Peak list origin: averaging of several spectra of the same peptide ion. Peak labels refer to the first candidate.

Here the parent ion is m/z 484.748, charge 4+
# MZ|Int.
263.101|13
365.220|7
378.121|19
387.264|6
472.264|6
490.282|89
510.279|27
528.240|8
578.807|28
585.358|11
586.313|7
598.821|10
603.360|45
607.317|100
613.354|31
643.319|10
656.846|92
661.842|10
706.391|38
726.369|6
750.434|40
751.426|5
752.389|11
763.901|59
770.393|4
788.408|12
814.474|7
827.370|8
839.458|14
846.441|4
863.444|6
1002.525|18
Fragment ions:
- y3, 387.264
- y5, 613.354
- y8++, 510.279
- y9++, 578.807
- y10++, 607.317
- y11++, 656.846
- y12++, 706.391
- y13++, 763.901
- b2, 263.101
- y6-H2O, 751.426
- y7-NH3, 839.458
- y8-NH3, 1002.525
- y10-NH3++, 598.821
- int DFD, 378.121
ID: FDFDVVGHYSRPEVLR, probability 0.99

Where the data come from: Biological source: Zea mays. Fragment ions were generated by CID.